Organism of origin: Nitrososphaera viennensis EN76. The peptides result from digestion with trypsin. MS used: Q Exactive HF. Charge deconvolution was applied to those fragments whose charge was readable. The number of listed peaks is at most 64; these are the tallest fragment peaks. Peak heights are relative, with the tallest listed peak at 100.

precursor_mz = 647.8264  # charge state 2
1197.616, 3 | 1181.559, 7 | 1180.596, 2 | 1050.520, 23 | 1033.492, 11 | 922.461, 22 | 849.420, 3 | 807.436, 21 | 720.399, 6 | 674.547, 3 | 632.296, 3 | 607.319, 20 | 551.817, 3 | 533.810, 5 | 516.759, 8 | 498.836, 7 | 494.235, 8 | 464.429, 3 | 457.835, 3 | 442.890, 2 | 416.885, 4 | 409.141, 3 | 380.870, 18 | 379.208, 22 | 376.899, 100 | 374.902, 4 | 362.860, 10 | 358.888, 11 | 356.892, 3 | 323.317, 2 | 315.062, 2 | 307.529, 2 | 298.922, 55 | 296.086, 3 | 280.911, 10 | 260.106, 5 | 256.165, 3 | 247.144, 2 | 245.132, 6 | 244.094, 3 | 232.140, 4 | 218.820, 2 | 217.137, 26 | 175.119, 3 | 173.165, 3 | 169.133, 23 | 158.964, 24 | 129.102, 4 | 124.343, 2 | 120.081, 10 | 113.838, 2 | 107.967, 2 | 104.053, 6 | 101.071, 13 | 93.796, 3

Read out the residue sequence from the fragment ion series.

The precursor sits at m/z 647.8264 with charge 2+, so the neutral mass is 1293.638 Da.

From the C-terminus, the y series, with water plus one proton (19.018) as its origin:
y1 175.119: +156.101 = R
y2 232.140: +57.021 = G
y3 379.208: +147.068 = F
y4 494.235: +115.027 = D
y5 607.319: +113.084 = L/I
y6 720.399: +113.080 = L/I
y7 807.436: +87.037 = S
y8 922.461: +115.025 = D
y9 1050.520: +128.059 = Q
y10 1181.559: +131.039 = M
Difference between MH+ and the last y ion: 113.09 = L/I

The match is the peptide IMQDSILDFGR. Its calculated mass is 1293.639 Da. The mass differences alone cannot distinguish L from I.

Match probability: 99%
What each peak is: 175.119: y1 | 232.140: y2 | 379.208: y3 | 494.235: y4 | 607.319: y5 | 720.399: y6 | 807.436: y7 | 922.461: y8 | 1050.520: y9 | 1181.559: y10 | 245.132: b2 | 1033.492: y9-NH3 | 516.759: y9-H2O++ | 217.137: a2 | 101.071: imm Q | 104.053: imm M | 120.081: imm F